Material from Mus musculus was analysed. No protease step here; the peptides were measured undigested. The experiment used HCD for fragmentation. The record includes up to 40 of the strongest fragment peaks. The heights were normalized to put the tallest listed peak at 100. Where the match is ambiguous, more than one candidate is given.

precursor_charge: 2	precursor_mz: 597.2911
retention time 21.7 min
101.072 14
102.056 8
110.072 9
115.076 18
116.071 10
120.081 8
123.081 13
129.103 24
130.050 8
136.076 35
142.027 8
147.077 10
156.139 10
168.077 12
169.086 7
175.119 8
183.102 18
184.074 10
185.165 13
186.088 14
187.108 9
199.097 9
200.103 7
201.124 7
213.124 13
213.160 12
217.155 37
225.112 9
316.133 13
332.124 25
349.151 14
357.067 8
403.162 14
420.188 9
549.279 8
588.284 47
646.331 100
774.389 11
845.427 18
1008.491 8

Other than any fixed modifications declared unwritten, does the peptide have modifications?
The answer is no.

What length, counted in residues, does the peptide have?
Its length is 11 residues.

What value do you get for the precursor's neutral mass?
A neutral mass of 1192.568 Da follows from (m/z − 1.00728) × 2.

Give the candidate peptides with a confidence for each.
QGYAQPGPGYR [secure]

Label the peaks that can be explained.
101.07 a1; 136.08 immonium Y; 168.08 b2-H2O; 175.12 y1; 186.09 b2; 200.10 internal-AQ; 332.12 b3-NH3; 349.15 b3; 403.16 b4-NH3; 420.19 b4; 549.28 y5; 588.28 prec-H2O^2; 646.33 y6; 774.39 y7; 845.43 y8; 1008.49 y9

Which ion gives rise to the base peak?
Ion: y6. m/z: 646.331. Corresponds to the last 6 residues (PGPGYR), charge 1+.

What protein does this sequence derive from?
TFG protein (Tfg, Q9Z1A1), residues 387 to 397.